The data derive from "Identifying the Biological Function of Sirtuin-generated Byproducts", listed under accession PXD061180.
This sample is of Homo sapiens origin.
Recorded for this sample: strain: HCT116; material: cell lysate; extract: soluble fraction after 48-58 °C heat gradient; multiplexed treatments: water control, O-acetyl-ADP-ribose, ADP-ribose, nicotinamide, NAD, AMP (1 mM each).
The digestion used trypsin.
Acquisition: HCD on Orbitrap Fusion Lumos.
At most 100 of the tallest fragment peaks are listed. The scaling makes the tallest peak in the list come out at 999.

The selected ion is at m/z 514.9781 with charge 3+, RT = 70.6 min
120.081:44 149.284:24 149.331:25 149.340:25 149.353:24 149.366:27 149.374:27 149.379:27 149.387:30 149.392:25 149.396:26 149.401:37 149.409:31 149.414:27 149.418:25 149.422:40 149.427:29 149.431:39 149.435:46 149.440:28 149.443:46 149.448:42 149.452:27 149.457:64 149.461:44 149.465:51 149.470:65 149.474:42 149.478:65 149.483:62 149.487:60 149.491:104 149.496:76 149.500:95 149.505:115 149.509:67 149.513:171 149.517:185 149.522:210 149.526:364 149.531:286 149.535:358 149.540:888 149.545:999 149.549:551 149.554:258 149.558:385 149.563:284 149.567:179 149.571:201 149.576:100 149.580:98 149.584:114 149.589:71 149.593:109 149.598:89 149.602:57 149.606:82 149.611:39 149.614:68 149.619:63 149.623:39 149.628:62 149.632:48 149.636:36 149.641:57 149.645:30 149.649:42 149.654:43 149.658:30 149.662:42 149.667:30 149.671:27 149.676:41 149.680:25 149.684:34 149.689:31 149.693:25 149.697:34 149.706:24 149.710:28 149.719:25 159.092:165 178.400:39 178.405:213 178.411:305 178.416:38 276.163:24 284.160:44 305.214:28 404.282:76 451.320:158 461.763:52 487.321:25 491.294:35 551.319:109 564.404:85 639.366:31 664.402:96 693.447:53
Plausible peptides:
* [+304.2071]-VM[+15.9949]IWELK[+304.2071], probability 90%
Monoisotopic mass: 1541.9137 Da; Explained intensity: 8%; Bond coverage: 6 of 6; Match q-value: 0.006; Protein match: WD repeat-containing protein 11 (WDR11, Q9BZH6); Protein positions: 380-386; Taxon: Homo sapiens; Precursor neutral mass: 1541.912 Da; Order taken from the database: none
Identified fragments: 451.32 is y1 +K[+304.2071]; 564.40 is y2 +L; 693.45 is y3 +E; 404.28 is b1 +[+304.2071]-V; 551.32 is b2 +M[+15.9949]; 664.40 is b3 +I; 487.32 is b2-CH4SO; 159.09 is imm(W); 305.21 is tag ion